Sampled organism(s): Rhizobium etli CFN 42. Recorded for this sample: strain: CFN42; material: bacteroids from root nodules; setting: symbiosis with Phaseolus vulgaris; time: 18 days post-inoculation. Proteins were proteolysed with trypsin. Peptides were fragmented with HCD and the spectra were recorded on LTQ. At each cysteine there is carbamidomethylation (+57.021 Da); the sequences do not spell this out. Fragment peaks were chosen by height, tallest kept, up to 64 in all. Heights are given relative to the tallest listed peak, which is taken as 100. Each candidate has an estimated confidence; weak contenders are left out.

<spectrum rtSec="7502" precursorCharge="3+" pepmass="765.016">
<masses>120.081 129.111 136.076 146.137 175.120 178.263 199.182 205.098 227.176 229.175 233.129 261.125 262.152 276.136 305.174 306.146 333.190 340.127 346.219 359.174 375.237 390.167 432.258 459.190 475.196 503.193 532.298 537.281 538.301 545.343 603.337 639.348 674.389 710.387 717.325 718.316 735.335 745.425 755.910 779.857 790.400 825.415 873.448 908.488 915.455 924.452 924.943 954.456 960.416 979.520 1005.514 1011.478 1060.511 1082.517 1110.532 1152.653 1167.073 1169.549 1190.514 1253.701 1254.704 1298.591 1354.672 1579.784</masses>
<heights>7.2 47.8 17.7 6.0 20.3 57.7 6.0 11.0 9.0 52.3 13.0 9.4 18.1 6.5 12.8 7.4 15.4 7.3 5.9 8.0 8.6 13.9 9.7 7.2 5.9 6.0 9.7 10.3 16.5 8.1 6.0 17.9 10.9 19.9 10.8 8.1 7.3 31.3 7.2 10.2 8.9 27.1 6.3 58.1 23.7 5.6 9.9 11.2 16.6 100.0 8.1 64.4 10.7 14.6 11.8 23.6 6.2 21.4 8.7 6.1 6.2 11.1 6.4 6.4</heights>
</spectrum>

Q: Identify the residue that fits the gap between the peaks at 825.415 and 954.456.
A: Observed difference: 129.041. Matching residue: glutamate (E). Residue mass: 129.043.

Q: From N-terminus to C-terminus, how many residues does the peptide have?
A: Length: 21 residues.

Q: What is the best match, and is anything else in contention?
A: ENGGYITPYESAGEDATYISR
Chance of being right: 0.99

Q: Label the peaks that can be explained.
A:
Imm-Y 136.076
y1 175.120
y2 262.152
b4-H2O 340.127
y3 375.237
int(PYE) 390.167
b5-H2O 503.193
y4 538.301
y5 639.348
y6 710.387
b7-H2O 717.325
b7 735.335
y14++ 779.857
y7 825.415
y8 954.456
y9 1011.478
y10 1082.517
y11 1169.549
y12 1298.591

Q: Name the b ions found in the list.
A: b7.